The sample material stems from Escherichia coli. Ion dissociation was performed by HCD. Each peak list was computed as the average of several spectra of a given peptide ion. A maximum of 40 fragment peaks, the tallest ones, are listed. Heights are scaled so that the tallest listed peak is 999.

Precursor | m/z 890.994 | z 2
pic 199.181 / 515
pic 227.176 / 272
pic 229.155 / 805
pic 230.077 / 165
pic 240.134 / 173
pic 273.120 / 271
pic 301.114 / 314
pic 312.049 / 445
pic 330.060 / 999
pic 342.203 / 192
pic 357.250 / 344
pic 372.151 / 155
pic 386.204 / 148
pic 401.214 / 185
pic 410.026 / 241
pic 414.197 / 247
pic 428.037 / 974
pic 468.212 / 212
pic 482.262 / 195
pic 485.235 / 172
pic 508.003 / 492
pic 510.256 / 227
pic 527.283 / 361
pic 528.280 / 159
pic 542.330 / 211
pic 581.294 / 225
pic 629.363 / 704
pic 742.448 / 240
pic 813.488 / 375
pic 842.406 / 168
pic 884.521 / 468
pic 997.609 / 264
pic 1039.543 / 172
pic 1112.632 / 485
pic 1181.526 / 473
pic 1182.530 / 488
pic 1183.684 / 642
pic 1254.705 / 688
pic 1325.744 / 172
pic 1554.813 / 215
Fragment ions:
  229.155 y2 +PL
  357.250 y3 +K
  542.330 y5 +GQ
  629.363 y6 +S
  742.448 y7 +I
  813.488 y8 +A
  884.521 y9 +A
  997.609 y10 +L
  1112.632 y11 +D
  1254.705 y13 +AA
  1325.744 y14 +A
  1554.813 y16 +DN
  227.176 b2 +LL
  342.203 b3 +D
  527.283 b5 +NA
  1039.543 b11
  510.256 b5-NH3
  581.294 b6-NH3
  199.181 a2
  230.077 internal DN
  273.120 internal SGQ
  301.114 internal DNA
  372.151 internal DNAA
  386.204 internal ISGQ
  401.214 internal SGQK
  414.197 internal LDNA
  528.280 b5 M+1
Potential peptides:
- LLDNAAADLAAISGQKPL [99%]
Molecular formula: C78H133N21O26; Calculated mass: 1779.9731 Da; Explained intensity: 60%; Protein: Large ribosomal subunit protein uL5 (rplE, P62399); Taxon: Escherichia coli; Order taken from the database: G14-Q15, P17-L18